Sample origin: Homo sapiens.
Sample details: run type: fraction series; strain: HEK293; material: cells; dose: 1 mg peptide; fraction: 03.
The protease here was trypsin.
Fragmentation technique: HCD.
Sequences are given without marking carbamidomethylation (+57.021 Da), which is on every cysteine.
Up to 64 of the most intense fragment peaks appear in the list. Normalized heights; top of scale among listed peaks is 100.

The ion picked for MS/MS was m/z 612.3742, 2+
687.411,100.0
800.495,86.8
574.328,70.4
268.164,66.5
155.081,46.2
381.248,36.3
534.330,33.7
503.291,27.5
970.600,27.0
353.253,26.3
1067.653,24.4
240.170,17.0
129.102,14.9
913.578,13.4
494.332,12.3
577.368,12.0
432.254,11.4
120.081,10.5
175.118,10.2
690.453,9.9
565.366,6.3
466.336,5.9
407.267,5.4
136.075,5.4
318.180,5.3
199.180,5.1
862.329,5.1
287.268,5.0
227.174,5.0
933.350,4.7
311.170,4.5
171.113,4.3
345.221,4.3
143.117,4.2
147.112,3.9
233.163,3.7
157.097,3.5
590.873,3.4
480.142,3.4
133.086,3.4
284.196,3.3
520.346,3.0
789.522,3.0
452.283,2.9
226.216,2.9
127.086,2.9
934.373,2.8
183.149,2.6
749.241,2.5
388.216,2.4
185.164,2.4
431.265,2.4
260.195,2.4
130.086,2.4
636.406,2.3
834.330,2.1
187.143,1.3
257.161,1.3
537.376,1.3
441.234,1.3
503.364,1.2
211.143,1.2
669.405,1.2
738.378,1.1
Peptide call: (+43.01)-IPGIIIAASAVR
Match probability: 99%
Elemental formula: C55H98N16O15 | Error: -4.8 ppm | Protein match: DNA replication licensing factor MCM5 (MCM5, P33992) | Observed mass: 1222.734 Da | Residues whose order the peaks leave open: A10-V11
Fragment assignments: [(175.118, "y1"), (345.221, "y3"), (432.254, "y4"), (503.291, "y5"), (574.328, "y6"), (687.411, "y7"), (800.495, "y8"), (913.578, "y9"), (970.600, "y10"), (1067.653, "y11"), (534.330, "y11(2+)"), (157.097, "b1"), (311.170, "b3"), (257.161, "y2-NH3"), (669.405, "y7-H2O"), (129.102, "a1"), (127.086, "int(PG-CO)"), (143.117, "int(GI-CO)"), (155.081, "int(PG)"), (171.113, "int(GI)"), (199.180, "int(II-CO)"), (227.174, "int(II)"), (268.164, "int(PGI)"), (284.196, "int(GII)"), (381.248, "int(PGII)"), (494.332, "int(PGIII)"), (565.366, "int(PGIIIA)")]